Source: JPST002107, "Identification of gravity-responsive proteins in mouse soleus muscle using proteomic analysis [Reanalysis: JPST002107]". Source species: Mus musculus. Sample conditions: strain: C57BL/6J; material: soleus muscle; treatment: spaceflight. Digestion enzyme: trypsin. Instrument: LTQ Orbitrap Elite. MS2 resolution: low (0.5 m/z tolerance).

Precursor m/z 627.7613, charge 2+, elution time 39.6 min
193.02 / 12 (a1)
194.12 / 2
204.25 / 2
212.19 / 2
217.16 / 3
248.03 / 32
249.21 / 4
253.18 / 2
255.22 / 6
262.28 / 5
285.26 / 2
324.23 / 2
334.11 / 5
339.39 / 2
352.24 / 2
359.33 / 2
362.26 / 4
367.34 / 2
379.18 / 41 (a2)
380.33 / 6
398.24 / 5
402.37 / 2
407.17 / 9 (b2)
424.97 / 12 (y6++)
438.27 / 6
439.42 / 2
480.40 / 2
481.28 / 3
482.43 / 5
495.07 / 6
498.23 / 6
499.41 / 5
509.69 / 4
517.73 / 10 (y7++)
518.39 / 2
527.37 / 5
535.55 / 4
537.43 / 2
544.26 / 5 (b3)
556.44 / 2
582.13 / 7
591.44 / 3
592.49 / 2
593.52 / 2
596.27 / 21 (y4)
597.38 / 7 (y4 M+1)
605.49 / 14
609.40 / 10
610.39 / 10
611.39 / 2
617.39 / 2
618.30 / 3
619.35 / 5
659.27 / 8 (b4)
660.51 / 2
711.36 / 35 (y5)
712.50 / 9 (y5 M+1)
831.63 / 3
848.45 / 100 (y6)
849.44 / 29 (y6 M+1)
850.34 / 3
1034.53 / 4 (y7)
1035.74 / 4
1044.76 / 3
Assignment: (cam)-YWHDNC(cam)FR
Reliability: 0.85
Alternative assignments: something else 0.15
Mods: carbamidomethylation on the N-terminus and carbamidomethylation on C6
Formula: C56H71N17O15S
Calculated monoisotopic mass: 1253.5036 Da
Backbone bonds with an ion: 4 of 7
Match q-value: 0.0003
Protein's organism: Mus musculus